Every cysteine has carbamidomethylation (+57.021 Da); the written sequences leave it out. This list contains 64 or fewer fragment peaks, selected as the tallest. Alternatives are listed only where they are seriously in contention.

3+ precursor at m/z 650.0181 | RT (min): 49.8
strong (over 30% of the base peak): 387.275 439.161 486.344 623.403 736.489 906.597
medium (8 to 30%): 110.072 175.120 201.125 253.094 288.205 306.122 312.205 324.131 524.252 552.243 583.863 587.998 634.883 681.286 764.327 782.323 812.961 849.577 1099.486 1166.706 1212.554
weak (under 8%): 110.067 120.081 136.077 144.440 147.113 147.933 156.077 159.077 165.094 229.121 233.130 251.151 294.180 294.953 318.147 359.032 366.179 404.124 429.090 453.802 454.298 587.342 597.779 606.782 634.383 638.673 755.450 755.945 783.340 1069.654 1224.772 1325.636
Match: GEHDIETPYGLLHVVIR
Reliability: confident, 99%
Could also be: n/a
Modifications: none
Mass error: +5.7 ppm
Backbone bonds with an ion: 15 of 16
Protein: Protein NDRG4 (NDRG4, Q9ULP0)
Species: Homo sapiens
Observed mass: 1947.032 Da
Residues whose order the peaks leave open: G1-E2
Ions assigned:
110.072 → imm. H
136.077 → imm. Y
159.077 → a2+
175.120 → y1+
201.125 → internal DI-CO
229.121 → internal DI
251.151 → internal LH
253.094 → internal HD
288.205 → y2+
306.122 → b3-H2O+
312.205 → y5++
318.147 → internal PYG
324.131 → b3+
366.179 → internal HDI
387.275 → y3+
439.161 → b4+
453.802 → y8++
486.344 → y4+
524.252 → a5+
552.243 → b5+
583.863 → y10++
587.998 → y15+++
597.779 → b11-H2O++
606.782 → b11++
623.403 → y5+
634.383 → y11++
681.286 → b6+
736.489 → y6+
755.450 → y13++
755.945 → y13++ 13C
764.327 → b7-H2O+
782.323 → b7+
812.961 → y14++
849.577 → y7+
906.597 → y8+
1069.654 → y9+
1099.486 → b10+
1166.706 → y10+
1212.554 → b11+
1325.636 → b12+

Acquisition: The sample under study is from Homo sapiens. Fragmentation by HCD.